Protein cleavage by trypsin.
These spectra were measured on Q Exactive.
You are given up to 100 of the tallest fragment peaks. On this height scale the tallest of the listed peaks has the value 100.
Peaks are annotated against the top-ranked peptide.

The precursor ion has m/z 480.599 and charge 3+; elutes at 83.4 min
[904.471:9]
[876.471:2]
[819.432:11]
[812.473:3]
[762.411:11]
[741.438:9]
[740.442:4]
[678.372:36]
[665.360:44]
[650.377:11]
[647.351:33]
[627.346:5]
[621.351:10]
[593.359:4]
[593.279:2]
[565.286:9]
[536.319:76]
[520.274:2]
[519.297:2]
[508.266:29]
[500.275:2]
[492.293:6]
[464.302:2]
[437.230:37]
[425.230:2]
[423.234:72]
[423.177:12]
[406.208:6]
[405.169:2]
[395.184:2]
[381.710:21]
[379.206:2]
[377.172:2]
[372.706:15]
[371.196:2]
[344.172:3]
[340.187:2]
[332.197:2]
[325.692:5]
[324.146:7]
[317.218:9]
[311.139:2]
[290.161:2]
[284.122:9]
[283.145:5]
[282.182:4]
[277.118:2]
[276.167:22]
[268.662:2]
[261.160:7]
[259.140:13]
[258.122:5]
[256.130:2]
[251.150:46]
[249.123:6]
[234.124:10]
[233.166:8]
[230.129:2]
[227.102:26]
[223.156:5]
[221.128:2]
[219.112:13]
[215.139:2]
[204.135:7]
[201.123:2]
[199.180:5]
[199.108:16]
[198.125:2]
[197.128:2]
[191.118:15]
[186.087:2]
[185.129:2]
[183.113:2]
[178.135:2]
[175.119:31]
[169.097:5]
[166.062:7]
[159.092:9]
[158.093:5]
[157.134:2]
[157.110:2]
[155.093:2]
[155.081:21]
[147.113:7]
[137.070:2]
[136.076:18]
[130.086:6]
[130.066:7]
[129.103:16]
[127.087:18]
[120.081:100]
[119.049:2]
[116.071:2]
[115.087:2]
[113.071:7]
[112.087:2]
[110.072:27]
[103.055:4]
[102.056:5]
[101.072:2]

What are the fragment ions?
175.119 [y1], 276.167 [y2], 423.234 [y3], 536.319 [y4], 268.662 [y4²⁺], 665.360 [y5], 762.411 [y6], 381.710 [y6²⁺], 819.432 [y7], 251.150 [b2], 437.230 [b3], 508.266 [b4], 621.351 [b5], 678.372 [b6], 904.471 [b8], 157.110 [y1-H2O], 158.093 [y1-NH3], 259.140 [y2-NH3], 406.208 [y3-NH3], 519.297 [y4-NH3], 647.351 [y5-H2O], 372.706 [y6-H2O²⁺], 500.275 [b9-H2O²⁺], 223.156 [a2], 593.359 [a5], 650.377 [a6], 876.471 [a8], 127.087 [GP-CO internal], 155.081 [GP internal], 157.134 [AL-CO internal], 185.129 [AL internal], 199.108 [PE-CO internal], 221.128 [FT-CO internal], 227.102 [PE internal], 230.129 [WA-CO internal], 233.166 [LF-CO internal], 249.123 [FT internal], 258.122 [WA internal], 261.160 [LF internal], 284.122 [GPE internal], 324.146 [HW internal], 340.187 [PEL internal], 395.184 [HWA internal], 102.056 [immonium E], 110.072 [immonium H], 112.087 [immonium R-NH3], 120.081 [immonium F], 159.092 [immonium W]

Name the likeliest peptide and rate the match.
* LHWALGPELFTR (99%)

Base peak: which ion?
The peak at m/z 120.081 comes from immonium F, that is, the immonium ion of phenylalanine.

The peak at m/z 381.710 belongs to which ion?
m/z 381.710 is labelled y6²⁺, which refers to the last 6 residues (PELFTR), charge 2+.

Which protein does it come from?
WD40-like repeat/amidohydrolase domain protein (MXAN_0075, Q1DG65), residues 578 to 589.

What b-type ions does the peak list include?
b2, b3, b4, b5, b6 and b8.